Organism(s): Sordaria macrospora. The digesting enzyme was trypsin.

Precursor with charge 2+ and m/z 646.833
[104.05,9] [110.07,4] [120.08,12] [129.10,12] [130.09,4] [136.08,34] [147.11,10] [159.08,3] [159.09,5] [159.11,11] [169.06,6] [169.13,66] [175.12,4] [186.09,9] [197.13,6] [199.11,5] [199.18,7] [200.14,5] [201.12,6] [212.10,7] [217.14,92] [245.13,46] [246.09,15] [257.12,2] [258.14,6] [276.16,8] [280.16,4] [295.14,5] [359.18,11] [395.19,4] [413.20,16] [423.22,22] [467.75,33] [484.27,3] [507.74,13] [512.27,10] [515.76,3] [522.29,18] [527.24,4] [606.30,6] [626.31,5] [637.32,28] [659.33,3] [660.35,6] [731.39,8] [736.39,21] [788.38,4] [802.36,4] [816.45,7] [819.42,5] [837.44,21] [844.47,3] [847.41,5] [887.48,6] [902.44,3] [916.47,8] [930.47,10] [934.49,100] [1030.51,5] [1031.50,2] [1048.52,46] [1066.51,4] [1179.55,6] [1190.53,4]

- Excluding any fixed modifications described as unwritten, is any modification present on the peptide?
  No reportable modification.

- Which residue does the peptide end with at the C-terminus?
  Residue: lysine (K).

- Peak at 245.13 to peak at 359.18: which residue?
  Between the peaks lies a gap of 114.05, matching asparagine (N), for which the residue mass is 114.04.

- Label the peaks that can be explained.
  104.05 imm(M)
120.08 imm(F)
129.10 y1-H2O+
130.09 y1-NH3+
147.11 y1+
199.11 int(PT)
201.12 int(TV)
212.10 int(NP)
217.14 a2+
245.13 b2+
246.09 int(MN)
258.14 y2-H2O+
276.16 y2+
359.18 b3+
413.20 int(PTVD)
423.22 y3+
467.75 y8++
512.27 int(PTVDV)
515.76 y9-H2O++
522.29 y4+
637.32 y5+
659.33 int(PTVDVF)
736.39 y6+
819.42 y7-H2O+
837.44 y7+
916.47 y8-H2O+
934.49 y8+
1031.50 y9-NH3+
1048.52 y9+

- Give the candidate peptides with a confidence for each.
  IMNPTVDVFEK 0.99

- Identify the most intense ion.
  Peak m/z 934.49 -> y8+: the last 8 residues (PTVDVFEK), charge 1+.

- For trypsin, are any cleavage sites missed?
  None.

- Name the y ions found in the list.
  y1, y2, y3, y4, y5, y6, y7, y8 and y9.